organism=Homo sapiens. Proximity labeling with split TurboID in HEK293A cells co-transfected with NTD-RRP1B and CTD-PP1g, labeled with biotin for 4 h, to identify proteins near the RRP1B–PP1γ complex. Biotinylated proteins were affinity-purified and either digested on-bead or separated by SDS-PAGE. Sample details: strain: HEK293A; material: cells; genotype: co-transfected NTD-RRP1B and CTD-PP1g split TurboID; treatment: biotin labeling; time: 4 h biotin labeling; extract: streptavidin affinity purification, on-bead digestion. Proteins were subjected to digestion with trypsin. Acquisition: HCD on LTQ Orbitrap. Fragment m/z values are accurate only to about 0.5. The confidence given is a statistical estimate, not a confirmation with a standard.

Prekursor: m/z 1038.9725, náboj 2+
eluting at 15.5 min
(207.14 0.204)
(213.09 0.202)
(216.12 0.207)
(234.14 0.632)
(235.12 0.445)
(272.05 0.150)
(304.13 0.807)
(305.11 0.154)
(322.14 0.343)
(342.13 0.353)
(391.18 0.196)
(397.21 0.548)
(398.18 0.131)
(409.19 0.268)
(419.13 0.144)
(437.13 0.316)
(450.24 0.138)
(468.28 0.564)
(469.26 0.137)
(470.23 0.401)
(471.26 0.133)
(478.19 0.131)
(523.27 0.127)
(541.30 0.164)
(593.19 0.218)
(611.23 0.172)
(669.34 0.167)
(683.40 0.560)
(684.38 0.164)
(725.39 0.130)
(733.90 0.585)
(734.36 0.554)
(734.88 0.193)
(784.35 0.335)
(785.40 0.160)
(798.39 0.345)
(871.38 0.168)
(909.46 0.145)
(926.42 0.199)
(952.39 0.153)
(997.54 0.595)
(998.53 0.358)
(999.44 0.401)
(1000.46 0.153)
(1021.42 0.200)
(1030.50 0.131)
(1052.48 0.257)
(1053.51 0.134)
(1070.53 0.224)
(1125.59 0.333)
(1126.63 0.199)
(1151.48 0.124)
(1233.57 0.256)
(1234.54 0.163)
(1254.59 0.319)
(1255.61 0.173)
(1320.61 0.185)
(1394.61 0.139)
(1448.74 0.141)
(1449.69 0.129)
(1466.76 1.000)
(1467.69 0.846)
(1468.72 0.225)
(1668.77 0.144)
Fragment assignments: 234.14: y2 +SK | 397.21: y3 +Y | 468.28: y4 +A | 683.40: y6 +SK | 798.39: y7 +D | 926.42: y8 +Q | 997.54: y9 +A | 1125.59: y10 +K | 1254.59: y11 +E | 1466.76: y13 +PD | 733.90: y13^2 | 1668.77: y15 +SD | 322.14: b3 +SSF | 409.19: b4 +S | 611.23: b6 +SD | 952.39: b9 +PDE | 1151.48: b11 +KA | 1394.61: b13 +QD | 216.12: y2-H2O | 450.24: y4-H2O | 909.46: y8-NH3 | 1448.74: y13-H2O | 304.13: b3-H2O | 391.18: b4-H2O | 478.19: b5-H2O | 593.19: b6-H2O | 1052.48: a10 | 398.18: y3 iso1 | 469.26: y4 iso1 | 684.38: y6 iso1 | 998.53: y9 iso1 | 1126.63: y10 iso1 | 1255.61: y11 iso1 | 1467.69: y13 iso1
Putative IDs: {"SSFSSDPDEKAQDSKAYSK": "firm"}
Modified residues: none; Monoisotopic mass: 2075.9284 Da; Intensity explained: 63%; Cleavages seen: 12 of 18; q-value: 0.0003; Source protein: Proliferation marker protein Ki-67 (MKI67, P46013); Location: 127-145; Precursor neutral mass: 2075.930 Da